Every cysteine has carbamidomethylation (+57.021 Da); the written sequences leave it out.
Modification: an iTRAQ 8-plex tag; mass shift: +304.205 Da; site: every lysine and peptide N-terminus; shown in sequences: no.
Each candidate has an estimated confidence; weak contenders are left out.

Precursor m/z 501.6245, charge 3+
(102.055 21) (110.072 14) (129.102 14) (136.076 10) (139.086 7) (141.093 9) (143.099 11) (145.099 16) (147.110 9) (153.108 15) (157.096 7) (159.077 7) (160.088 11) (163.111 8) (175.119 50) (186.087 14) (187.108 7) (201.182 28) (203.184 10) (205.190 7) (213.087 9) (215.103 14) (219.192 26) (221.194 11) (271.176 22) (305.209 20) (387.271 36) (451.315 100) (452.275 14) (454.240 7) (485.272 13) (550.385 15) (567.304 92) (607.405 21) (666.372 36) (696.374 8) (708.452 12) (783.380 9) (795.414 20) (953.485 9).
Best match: FDVETGVK
Assignment confidence: 99%
PTMs: only the fixed ones
Monoisotopic mass: 1501.8602 Da
Precursor error: -5.6 ppm
Cleavages seen: 7 of 7
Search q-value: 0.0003
Protein match: Aldehyde oxidase/xanthine dehydrogenase a/b hammerhead domain-containing protein (C7M84_013568, A0A423SVY7)
Order taken from the database: none
Ion assignments: 102.055 (Imm-E), 129.102 (GV-CO internal), 157.096 (GV internal), 159.077 (TG internal), 187.108 (DV-CO internal), 215.103 (DV internal), 305.209 (cleaved tag), 451.315 (y1), 452.275 (b1), 550.385 (y2), 567.304 (b2), 607.405 (y3), 666.372 (b3), 708.452 (y4), 795.414 (b4), 953.485 (b6)

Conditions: The sample was sourced from Penaeus vannamei. The sample: material: hepatopancreas; treatment: white spot syndrome virus infection; time: 12 h post infection. Protease for the digest: trypsin. Which instrument? Q Exactive HF.